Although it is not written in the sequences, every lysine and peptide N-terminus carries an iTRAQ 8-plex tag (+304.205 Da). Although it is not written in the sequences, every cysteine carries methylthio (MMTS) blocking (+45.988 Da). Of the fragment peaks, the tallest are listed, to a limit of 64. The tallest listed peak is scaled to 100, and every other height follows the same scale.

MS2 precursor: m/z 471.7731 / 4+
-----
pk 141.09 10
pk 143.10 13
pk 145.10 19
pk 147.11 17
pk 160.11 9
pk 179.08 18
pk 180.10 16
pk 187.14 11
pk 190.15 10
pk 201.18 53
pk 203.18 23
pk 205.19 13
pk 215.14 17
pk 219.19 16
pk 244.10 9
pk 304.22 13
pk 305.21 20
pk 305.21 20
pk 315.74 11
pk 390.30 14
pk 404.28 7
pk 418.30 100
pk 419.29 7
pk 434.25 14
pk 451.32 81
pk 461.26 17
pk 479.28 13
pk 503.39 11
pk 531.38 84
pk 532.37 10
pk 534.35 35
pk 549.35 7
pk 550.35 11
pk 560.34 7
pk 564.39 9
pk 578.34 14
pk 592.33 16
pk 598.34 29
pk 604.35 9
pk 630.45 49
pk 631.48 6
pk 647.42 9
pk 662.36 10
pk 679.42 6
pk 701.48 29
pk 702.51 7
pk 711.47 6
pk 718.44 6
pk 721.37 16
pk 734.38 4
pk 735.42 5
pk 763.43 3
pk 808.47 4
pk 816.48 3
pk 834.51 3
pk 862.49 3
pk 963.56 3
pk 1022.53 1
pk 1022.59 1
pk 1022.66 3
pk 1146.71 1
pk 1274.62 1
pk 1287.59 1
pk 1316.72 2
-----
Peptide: ELDTVTLEDIK
How sure: 90%
Modified residues: only the fixed ones | Monoisotopic mass: 1883.0713 Da | Precursor error: -4.2 ppm | Cleavages seen: 8 of 10 | From protein: 26S proteasome non-ATPase regulatory subunit 3 (PSMD3, O43242) | Species: Homo sapiens
Peak annotations: {"y1": 451.32, "whole tag": 305.21, "b1": 434.25, "b3": 662.36, "y2": 564.39, "y3": 679.42, "a4": 735.42, "y4": 808.47, "b4": 763.43, "b5": 862.49, "y6": 1022.59}

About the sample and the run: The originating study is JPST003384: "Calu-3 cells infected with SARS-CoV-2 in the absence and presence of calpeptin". Source organism: Homo sapiens. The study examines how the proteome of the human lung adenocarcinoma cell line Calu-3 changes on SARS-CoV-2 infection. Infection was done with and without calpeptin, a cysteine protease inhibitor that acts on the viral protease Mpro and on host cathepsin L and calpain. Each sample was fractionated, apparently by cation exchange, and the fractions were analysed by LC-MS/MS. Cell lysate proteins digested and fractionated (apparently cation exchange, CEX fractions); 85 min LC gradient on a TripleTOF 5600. Sample conditions: strain: Calu-3; material: cells. The peptides come from proteins digested with trypsin. MS instrument: TripleTOF 5600.